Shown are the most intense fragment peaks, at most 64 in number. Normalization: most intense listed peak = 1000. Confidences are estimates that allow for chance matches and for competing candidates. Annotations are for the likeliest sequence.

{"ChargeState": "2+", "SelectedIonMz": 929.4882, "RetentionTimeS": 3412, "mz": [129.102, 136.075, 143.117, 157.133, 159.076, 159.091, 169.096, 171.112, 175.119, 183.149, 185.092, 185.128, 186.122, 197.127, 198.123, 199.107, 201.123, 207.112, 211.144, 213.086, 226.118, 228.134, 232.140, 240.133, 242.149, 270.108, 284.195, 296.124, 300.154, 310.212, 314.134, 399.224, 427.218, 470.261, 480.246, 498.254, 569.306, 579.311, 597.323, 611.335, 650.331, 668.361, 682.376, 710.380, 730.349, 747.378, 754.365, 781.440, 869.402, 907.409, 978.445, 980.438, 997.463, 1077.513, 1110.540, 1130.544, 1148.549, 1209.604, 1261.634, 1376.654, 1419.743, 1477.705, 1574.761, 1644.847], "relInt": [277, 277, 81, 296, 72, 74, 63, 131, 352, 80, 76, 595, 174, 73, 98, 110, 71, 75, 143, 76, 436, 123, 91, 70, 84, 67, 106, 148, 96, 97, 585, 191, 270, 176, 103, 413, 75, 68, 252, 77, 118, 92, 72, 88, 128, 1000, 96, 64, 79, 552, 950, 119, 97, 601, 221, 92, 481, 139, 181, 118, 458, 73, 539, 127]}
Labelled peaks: 175.119 (y(1)); 232.140 (y(2)); 650.331 (y(6)); 747.378 (y(7)); 907.409 (y(8)); 978.445 (y(9)); 1077.513 (y(10)); 1148.549 (y(11)); 1261.634 (y(12)); 1376.654 (y(13)); 1477.705 (y(14)); 1574.761 (y(15)); 185.128 (b(2)); 284.195 (b(3)); 597.323 (b(6)); 781.440 (b(8)); 730.349 (y(7)-NH3); 1130.544 (y(11)-H2O); 579.311 (b(6)-H2O); 157.133 (a(2)); 143.117 (int. AV-CO); 159.076 (int. GT); 171.112 (int. AV); 197.127 (int. VP); 199.107 (int. PT); 242.149 (int. AVA); 296.124 (int. PTD-H2O); 300.154 (int. DLA); 310.212 (int. LVP); 314.134 (int. PTD); 399.224 (int. DLAV); 427.218 (int. PTDL); 498.254 (int. PTDLA); 136.075 (immonium Y)
Shortlist:
1) ALVPTDLAVAC(cam)PPGTYGR	90%
Molecular formula: C82H132N22O25S
Theoretical neutral mass: 1856.9455 Da
Mass error: +8.8 ppm
Bond coverage: 13 of 17
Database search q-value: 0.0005
Taxon: Phaeodactylum tricornutum
Residues the ladder does not order: A1-L2, P13-Y16

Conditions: In terms of species, the sample is from Phaeodactylum tricornutum. Digestion: trypsin. For these measurements the instrument was Q Exactive Plus.